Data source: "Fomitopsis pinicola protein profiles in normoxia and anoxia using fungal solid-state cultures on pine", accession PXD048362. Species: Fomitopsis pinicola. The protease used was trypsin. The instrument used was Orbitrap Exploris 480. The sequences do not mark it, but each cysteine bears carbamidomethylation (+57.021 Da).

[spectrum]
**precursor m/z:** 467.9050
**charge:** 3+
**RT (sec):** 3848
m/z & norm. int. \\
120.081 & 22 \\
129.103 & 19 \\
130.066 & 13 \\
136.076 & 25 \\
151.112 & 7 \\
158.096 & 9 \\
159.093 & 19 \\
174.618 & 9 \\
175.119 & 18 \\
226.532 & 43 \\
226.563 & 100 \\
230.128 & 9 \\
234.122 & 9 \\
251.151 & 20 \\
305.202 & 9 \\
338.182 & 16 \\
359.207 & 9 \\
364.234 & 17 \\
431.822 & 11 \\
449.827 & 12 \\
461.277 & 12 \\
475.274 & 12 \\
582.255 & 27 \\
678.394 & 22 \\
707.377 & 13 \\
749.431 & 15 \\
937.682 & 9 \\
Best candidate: IHLIDDLDEYR
Match confidence: weak
Competing matches: IHLLDDLDEYR (weak)
I/L variants: identical fragment masses.
Measured neutral mass: 1400.693 Da
Interpreted peaks, taking the likeliest candidate: y4 (582.255); imm Y (136.076); b2 (251.151); y1 (175.119); b3 (364.234); y2 (338.182); b6 (707.377)